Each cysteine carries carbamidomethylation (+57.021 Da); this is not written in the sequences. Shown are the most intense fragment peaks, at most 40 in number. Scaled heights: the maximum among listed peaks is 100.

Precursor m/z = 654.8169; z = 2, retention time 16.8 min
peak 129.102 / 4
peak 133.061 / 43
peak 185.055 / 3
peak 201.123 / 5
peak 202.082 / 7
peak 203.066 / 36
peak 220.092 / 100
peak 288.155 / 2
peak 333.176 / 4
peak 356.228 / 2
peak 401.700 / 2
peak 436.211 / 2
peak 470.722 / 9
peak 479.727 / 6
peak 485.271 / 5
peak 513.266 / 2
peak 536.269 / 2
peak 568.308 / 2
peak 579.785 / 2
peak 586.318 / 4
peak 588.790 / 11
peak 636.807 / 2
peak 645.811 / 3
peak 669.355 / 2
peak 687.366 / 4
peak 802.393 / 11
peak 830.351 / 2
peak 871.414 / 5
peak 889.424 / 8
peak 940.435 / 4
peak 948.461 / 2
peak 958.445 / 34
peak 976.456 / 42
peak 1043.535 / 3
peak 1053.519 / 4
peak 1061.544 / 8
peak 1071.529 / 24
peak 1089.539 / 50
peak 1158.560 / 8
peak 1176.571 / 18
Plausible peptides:
  KLNETTDSSISN, probability 99%
Mods: none | Precursor error: -0.9 ppm | Explained intensity: 93% | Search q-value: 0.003 | Measured neutral mass: 1307.619 Da | Termini: one end was not made by the enzyme
Ion assignments: 133.061 y1 | 220.092 y2 | 333.176 y3 | 356.228 b3 | 485.271 b4 | 586.318 b5 | 687.366 b6 | 802.393 b7 | 401.700 b7(2+) | 889.424 b8 | 976.456 b9 | 1089.539 b10 | 1176.571 b11 | 588.790 b11(2+) | 202.082 y2-H2O | 203.066 y2-NH3 | 568.308 b5-H2O | 669.355 b6-H2O | 871.414 b8-H2O | 436.211 b8-H2O(2+) | 958.445 b9-H2O | 479.727 b9-H2O(2+) | 1071.529 b10-H2O | 536.269 b10-H2O(2+) | 1158.560 b11-H2O | 579.785 b11-H2O(2+) | 948.461 a9 | 1061.544 a10 | 645.811 precursor-H2O(2+) | 201.123 SI internal | 288.155 SSI internal

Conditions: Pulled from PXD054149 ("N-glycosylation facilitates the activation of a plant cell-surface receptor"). Source species: Arabidopsis thaliana. Conditions of this sample: material: seedlings, MIK2-HA gel band; genotype: 35S::MIK2-HA overexpression; time: 2 weeks; medium: 1/2 MS plates; extract: anti-HA immunoprecipitation, in-gel trypsin digest. Protease for the digest: trypsin. The measurements used Orbitrap Fusion Lumos as the mass spectrometer and HCD for fragmentation.